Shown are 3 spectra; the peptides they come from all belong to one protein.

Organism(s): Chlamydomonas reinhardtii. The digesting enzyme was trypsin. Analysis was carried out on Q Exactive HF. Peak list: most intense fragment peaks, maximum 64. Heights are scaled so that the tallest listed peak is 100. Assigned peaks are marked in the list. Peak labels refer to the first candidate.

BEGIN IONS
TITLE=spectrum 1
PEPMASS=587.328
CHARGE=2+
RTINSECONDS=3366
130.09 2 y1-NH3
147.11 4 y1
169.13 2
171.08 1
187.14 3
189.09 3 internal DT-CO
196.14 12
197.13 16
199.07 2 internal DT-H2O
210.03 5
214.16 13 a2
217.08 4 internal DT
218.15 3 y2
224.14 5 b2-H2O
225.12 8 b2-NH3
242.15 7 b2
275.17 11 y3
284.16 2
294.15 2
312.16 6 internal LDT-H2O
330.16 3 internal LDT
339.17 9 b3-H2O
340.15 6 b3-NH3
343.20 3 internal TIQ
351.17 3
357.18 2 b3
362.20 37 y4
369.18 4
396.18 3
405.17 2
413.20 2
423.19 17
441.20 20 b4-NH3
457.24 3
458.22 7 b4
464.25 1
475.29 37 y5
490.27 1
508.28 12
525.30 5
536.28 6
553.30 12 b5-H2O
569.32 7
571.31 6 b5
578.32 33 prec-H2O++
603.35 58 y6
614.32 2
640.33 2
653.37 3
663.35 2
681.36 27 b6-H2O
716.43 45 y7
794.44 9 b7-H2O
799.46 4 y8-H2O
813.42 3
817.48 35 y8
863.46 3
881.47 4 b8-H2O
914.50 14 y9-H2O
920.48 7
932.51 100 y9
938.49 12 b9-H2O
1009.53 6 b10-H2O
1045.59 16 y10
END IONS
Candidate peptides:
1. QLDTIQLSGAK (99%)

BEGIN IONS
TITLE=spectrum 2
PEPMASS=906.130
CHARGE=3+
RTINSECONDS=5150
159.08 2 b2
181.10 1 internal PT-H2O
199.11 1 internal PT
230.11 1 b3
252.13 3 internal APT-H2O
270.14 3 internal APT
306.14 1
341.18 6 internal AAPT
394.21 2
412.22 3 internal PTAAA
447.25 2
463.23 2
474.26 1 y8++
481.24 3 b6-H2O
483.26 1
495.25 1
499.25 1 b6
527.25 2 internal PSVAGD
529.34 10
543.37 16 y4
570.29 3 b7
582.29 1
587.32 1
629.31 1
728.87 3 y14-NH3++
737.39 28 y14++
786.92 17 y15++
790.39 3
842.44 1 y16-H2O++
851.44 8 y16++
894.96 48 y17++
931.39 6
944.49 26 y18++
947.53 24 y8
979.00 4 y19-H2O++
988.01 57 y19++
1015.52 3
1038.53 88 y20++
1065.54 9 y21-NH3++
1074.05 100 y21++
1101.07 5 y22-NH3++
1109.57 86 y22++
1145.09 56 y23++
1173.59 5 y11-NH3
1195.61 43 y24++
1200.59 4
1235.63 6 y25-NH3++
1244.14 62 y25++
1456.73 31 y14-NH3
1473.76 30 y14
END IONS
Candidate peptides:
1. SAAPTAAATSVSEVPSVAGDSTTDVRLR (99%)

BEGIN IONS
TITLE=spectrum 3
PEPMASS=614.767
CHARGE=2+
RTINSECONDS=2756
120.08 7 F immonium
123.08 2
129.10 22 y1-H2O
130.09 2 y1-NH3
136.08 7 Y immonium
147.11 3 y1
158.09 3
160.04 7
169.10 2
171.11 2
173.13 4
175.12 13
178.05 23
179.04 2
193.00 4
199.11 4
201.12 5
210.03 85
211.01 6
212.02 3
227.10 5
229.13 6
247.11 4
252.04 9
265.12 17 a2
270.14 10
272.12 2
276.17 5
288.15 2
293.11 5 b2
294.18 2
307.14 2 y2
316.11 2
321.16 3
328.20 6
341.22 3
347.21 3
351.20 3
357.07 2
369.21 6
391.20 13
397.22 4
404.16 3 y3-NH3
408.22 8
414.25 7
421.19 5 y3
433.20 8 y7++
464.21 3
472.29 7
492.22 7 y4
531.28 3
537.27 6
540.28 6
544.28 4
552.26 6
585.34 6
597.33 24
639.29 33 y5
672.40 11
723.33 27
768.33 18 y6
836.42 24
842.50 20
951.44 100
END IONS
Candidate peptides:
1. EYAPEFANC[+57.0215]K (99%)

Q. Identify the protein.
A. Uncharacterized protein (CHLRE_03g196900v5, A8IWT7).

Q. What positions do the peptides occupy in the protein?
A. EYAPEFANCK (78-87), SAAPTAAATSVSEVPSVAGDSTTDVRLR (149-176), QLDTIQLSGAK (209-219).

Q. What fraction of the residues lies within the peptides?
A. Covered: 49 of 257 residues = 19%.